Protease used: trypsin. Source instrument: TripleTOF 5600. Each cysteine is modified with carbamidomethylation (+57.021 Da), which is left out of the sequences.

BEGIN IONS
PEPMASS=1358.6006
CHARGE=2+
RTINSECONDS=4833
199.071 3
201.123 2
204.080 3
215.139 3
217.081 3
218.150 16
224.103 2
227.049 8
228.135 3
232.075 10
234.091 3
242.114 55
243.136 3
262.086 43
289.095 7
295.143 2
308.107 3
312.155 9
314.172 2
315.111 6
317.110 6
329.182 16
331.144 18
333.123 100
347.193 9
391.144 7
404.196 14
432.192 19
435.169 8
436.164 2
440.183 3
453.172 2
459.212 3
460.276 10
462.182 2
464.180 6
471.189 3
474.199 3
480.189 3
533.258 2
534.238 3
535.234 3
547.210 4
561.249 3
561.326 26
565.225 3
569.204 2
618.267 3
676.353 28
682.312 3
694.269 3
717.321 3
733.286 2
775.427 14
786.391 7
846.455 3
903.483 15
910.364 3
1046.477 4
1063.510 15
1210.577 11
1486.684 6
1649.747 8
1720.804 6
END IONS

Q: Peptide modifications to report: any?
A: The answer is no.

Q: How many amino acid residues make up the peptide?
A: It has 25 residues.

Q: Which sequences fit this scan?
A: TCAVFGSGDTAYEFFCGAVDTLEAK (99%)

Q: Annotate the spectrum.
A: y2 +AK = 218.150, y3 +E = 347.193, y4 +L = 460.276, y5 +T = 561.326, y6 +D = 676.353, y7 +V = 775.427, y8 +A = 846.455, y9 +G = 903.483, y10 +C = 1063.510, y11 +F = 1210.577, y13 +EF = 1486.684, y14 +Y = 1649.747, y15 +A = 1720.804, b2 +TC = 262.086, b3 +A = 333.123, b4 +V = 432.192, y2-NH3 = 201.123, y3-H2O = 329.182, y10-NH3 = 1046.477, b3-H2O = 315.111, b5-H2O = 561.249, b6-H2O = 618.267, a2 = 234.091, a4 = 404.196, internal DT-H2O = 199.071, internal CA-CO = 204.080, internal TL = 215.139, internal DT = 217.081, internal GAV = 228.135, internal CA = 232.075, internal LE = 243.136, internal CGA = 289.095, internal FF = 295.143, internal FC = 308.107, internal LEA = 314.172, internal GSGD = 317.110, internal CAV = 331.144, internal FCGA = 436.164, internal YEF = 440.183, internal DTLE = 459.212